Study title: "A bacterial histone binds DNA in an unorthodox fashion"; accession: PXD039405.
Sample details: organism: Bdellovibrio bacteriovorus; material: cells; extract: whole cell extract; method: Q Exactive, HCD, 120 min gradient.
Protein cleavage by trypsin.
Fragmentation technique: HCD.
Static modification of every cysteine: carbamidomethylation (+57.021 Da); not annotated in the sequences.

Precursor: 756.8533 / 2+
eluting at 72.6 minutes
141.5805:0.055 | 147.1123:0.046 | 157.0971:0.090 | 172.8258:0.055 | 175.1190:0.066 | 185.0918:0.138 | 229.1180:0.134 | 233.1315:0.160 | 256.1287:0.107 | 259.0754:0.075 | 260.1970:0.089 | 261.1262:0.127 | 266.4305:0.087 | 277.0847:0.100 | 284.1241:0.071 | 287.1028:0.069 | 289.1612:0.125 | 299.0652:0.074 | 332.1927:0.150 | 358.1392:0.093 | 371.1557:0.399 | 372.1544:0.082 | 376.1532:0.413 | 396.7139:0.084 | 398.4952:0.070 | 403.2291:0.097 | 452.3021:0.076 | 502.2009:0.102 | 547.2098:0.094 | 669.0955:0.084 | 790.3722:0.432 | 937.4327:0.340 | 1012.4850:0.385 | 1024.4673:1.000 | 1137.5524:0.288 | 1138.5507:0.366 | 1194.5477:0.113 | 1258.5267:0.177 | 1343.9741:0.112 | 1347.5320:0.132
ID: VEM[Oxidation]ISFSEGNAGGAK
Confidence: 0.70
Could also be: VEM[Oxidation]LSFSEGNAGGAK (prob. 0.25)
These differ only by I and L, which have the same mass.
Precursor neutral mass: 1511.692 Da
Interpreted peaks (best match): y1+ 147.1123; b2+ 229.1180; int. M[Oxidation]I-CO 233.1315; int. EM[Oxidation]-H2O 259.0754; int. M[Oxidation]I 261.1262; int. EM[Oxidation] 277.0847; y4+ 332.1927; b3-H2O+ 358.1392; b3+ 376.1532; y5+ 403.2291; y9+ 790.3722; y10+ 937.4327; y11+ 1024.4673; y12+ 1137.5524; y12+ isotope 1138.5507